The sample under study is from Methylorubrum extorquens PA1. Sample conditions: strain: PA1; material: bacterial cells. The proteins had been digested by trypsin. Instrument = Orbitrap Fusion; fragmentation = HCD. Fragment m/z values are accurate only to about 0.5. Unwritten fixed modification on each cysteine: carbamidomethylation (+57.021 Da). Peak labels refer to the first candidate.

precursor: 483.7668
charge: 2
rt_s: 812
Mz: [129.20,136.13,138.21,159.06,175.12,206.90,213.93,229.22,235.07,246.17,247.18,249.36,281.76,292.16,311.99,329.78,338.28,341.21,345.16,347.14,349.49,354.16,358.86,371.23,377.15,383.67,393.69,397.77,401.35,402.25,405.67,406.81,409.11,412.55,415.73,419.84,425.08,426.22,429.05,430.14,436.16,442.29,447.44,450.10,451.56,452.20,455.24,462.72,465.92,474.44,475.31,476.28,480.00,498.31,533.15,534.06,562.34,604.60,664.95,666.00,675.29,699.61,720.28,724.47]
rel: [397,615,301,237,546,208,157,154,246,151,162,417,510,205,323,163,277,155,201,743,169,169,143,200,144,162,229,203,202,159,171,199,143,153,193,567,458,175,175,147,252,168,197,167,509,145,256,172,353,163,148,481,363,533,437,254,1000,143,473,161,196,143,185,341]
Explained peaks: y1 at 175.12 | y2 at 311.99 | y3 at 425.08 | y4 at 562.34 | y4 2+ at 281.76 | y5 at 675.29 | y5 2+ at 338.28 | y6 2+ at 419.84 | b2 at 129.20 | b3 at 292.16 | immonium Y at 136.13 | y3 isotope at 426.22
Candidate: GAYLHIHR
Assignment confidence: almost certain
Modified residues: none | Molecular formula: C44H67N15O10 | Share of listed intensity explained: 30% | Bond coverage: 6 of 7 | Residues the ladder does not order: G1-A2